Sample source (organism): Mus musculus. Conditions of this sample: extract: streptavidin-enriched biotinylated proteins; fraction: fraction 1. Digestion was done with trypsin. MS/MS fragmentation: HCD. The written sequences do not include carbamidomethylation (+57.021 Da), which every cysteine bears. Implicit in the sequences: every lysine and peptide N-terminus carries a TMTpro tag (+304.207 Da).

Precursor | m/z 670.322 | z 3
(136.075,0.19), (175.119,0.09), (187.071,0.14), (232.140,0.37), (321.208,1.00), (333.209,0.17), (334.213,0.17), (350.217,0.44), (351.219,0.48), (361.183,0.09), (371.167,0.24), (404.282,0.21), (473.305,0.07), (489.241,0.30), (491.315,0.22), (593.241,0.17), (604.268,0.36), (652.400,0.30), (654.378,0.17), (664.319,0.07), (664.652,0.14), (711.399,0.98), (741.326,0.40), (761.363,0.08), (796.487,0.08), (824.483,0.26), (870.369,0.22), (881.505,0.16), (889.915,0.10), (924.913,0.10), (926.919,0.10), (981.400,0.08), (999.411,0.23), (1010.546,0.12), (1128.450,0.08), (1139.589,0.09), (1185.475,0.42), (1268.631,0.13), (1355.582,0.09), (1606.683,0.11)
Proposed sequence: VSYGIGEEEHDQEGR, confident
Modified residues: only the fixed ones | Calculated mass: 2007.9459 Da | Explained intensity: 67% | Bond coverage: 14 of 14 | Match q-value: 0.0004 | Protein: DNA repair nuclease/redox regulator APEX1 (Apex1, P28352) | Position in protein: 141-155 | Taxon: Mus musculus | Measured neutral mass: 2007.944 Da | Order taken from the database: none
Peak labels: imm Y (136.075), y1+ (175.119), int(GE) (187.071), y2+ (232.140), y3+ (361.183), y6++ (371.167), b1+ (404.282), b2-H2O+ (473.305), y4+ (489.241), b2+ (491.315), y10++ (593.241), y5+ (604.268), b3+ (654.378), precursor-H2O+++ (664.319), precursor-NH3+++ (664.652), b4+ (711.399), y6+ (741.326), a5+ (796.487), b5+ (824.483), y7+ (870.369), b6+ (881.505), y8-H2O+ (981.400), y8+ (999.411), b7+ (1010.546), y9+ (1128.450), b8+ (1139.589), y10+ (1185.475), b9+ (1268.631), y12+ (1355.582)